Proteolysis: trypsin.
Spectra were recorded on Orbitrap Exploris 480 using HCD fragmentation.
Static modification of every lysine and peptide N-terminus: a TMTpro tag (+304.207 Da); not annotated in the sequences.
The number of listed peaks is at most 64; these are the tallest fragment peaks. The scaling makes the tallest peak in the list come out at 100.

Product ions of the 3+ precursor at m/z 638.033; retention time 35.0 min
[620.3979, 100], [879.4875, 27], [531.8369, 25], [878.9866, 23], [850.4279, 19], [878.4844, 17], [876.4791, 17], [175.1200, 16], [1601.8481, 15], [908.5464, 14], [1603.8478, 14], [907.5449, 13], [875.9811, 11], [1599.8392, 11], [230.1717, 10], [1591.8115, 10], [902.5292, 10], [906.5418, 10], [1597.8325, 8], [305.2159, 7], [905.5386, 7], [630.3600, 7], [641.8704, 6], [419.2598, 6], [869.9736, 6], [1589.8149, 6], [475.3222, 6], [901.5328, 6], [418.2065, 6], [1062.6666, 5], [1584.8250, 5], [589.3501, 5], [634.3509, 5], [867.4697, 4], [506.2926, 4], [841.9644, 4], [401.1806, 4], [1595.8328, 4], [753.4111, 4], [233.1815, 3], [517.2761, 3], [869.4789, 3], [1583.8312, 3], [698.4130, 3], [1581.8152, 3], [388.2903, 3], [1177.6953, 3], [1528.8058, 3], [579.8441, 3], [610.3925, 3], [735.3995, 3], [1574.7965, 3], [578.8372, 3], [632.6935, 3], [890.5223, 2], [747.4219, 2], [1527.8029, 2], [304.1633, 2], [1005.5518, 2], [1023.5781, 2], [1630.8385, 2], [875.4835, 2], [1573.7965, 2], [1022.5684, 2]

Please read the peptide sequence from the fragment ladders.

Given a precursor m/z of 638.033 and a charge of 3+, the neutral mass equals 1911.077 Da.

y-ion series, C-terminus onward, starting at 19.018 (water plus a proton):
y1 175.1200: +156.1022 = R
y2 304.1633: +129.0433 = E
y3 418.2065: +114.0432 = N
y4 517.2761: +99.0696 = V
y5 630.3600: +113.0839 = L/I
y6 1062.6666: +432.3066 = K(+304.21)
y7 1177.6953: +115.0287 = D
What is left from the last y ion to MH+: 734.39 = an open gap

We read the b series from the N-terminus, starting from a proton (1.007):
b1 419.2598: +418.2525 = N with the terminal +304.21
b2 506.2926: +87.0328 = S
b3 634.3509: +128.0583 = Q
b4 735.3995: +101.0486 = T
b5 850.4279: +115.0284 = D

NSQTDKLVNER is the matched peptide, and its calculated mass is 1911.067 Da. Caveat: nothing in these steps tells L from I.

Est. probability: 99%
Peaks accounted for:
531.8369	y6++
850.4279	b5+
175.1200	y1+
305.2159	intact tag
630.3600	y5+
641.8704	b6++
419.2598	b1+
418.2065	y3+
1062.6666	y6+
589.3501	y7++
634.3509	b3+
506.2926	b2+
401.1806	y3-NH3+
517.2761	y4+
698.4130	b7++
1177.6953	y7+
735.3995	b4+
747.4219	y10++
304.1633	y2+